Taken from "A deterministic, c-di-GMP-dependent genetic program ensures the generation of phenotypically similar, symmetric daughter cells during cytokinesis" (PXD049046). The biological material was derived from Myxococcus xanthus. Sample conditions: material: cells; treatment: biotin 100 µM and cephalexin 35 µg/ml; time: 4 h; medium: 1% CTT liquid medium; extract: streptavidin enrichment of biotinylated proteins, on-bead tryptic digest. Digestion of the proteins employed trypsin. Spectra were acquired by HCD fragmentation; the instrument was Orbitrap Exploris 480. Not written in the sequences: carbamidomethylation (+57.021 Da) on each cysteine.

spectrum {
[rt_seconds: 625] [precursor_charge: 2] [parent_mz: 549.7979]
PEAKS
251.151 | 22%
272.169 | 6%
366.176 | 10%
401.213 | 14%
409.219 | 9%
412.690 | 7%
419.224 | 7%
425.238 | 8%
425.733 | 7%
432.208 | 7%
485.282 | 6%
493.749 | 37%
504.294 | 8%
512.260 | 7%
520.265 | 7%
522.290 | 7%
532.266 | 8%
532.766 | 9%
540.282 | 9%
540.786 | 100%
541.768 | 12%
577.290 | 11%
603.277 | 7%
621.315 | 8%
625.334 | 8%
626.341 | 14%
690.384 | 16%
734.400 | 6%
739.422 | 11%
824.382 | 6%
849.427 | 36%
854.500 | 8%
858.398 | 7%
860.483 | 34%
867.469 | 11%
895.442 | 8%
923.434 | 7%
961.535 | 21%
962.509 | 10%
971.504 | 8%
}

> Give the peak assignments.
419.224 is y5; 520.265 is y6; 577.290 is y7; 690.384 is y8; 860.483 is y10; 961.535 is y11; 409.219 is b4; 401.213 is y5-H2O; 504.294 is b5-H2O; 540.786 is precursor-H2O++

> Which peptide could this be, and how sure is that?
HTGIIGTTGGGK
How sure: confident
Probably mixed in: LHDLASTQSK/2 at m/z 550.29, with 251.151 is b2; 366.176 is b3; 621.315 is y6; 734.400 is y7; 849.427 is y8